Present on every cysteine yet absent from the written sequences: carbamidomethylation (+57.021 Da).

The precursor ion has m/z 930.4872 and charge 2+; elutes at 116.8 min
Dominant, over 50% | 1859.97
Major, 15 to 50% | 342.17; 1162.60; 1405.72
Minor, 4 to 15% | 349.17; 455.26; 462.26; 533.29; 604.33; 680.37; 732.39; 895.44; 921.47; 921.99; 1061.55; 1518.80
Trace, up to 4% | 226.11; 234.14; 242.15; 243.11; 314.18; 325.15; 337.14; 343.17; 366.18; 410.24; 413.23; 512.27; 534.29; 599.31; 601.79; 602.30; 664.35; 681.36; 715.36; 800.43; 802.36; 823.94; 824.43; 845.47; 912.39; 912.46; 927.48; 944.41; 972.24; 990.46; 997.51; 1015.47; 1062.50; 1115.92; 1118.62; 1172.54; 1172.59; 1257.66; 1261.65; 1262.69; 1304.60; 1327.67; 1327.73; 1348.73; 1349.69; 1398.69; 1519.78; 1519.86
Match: VNQIGSVTESIQAALDSK (0.99)
Chemical formula: C78H134N22O30; Monoisotopic mass: 1858.9636 Da; Mass error: -2.0 ppm; Share of listed intensity explained: 78%; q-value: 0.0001; Precursor neutral mass: 1858.960 Da; Order taken from the database: V1-N2, G5-S6, E9-S10, S17-K18
Peak identities: 234.14 [y2+]; 242.15 [internal QI]; 243.11 [internal NQ]; 314.18 [a3+]; 325.15 [b3-NH3+]; 342.17 [b3+]; 349.17 [y3+]; 455.26 [b4+]; 462.26 [y4+]; 533.29 [y5+]; 599.31 [b6+]; 604.33 [y6+]; 680.37 [b7-H2O+]; 681.36 [b7-NH3+]; 715.36 [y7-NH3+]; 732.39 [y7+]; 823.94 [y16++]; 845.47 [y8+]; 921.47 [parent-H2O++]; 921.99 [parent-NH3++]; 997.51 [b10-H2O+]; 1061.55 [y10+]; 1162.60 [y11+]; 1261.65 [y12+]; 1327.67 [b13+]; 1405.72 [y14+]; 1518.80 [y15+]; 1859.97 [parent+]

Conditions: The study looks for phosphoproteins that act downstream of SnRK2 protein kinases in abscisic acid (ABA) signalling in the moss Physcomitrella patens. Phosphoproteomes of a SnRK2 quadruple knockout mutant were measured by label-free LC-MS/MS, presumably alongside wild type. Digestion: trypsin. The experiment used TripleTOF 5600 as its mass spectrometer.